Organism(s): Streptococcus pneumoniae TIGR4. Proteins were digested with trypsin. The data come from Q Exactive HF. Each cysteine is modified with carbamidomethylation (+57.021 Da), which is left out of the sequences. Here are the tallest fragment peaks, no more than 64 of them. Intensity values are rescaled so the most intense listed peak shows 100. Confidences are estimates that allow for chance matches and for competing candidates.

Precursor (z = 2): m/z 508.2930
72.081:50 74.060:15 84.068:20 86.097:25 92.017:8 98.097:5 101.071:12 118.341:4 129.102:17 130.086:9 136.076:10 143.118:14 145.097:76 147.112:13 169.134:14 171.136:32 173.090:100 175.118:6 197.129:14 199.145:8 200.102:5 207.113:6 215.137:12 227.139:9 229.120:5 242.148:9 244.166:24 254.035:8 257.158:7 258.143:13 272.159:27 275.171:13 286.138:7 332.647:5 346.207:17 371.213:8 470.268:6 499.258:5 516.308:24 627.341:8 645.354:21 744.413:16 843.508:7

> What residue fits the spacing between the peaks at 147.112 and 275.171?
Spacing 128.059 -> glutamine (Q), residue mass 128.059.

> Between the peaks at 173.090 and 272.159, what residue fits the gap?
The match is valine (V): gap 99.069, residue mass 99.068.

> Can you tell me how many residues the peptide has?
The peptide is 10 residues long.

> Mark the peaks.
173.090 (b(2)), 145.097 (a(2)), 72.081 (imm. V), 272.159 (b(3)), 86.097 (imm. L/I), 516.308 (y(5)), 244.166 (a(3)), 645.354 (y(6)), 346.207 (y(3)), 129.102 (y(1)-H2O), 744.413 (y(7)), 74.060 (a(1)), 258.143 (y(2)-NH3), 275.171 (y(2)), 147.112 (y(1)), 101.071 (imm. Q), 242.148 (internal GLA), 130.086 (y(1)-NH3), 627.341 (y(6)-H2O), 199.145 (internal VV), 286.138 (internal VEG), 257.158 (y(2)-H2O), 843.508 (y(8)), 200.102 (internal AQ)

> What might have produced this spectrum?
{"TAVVEGLAQK": "high"}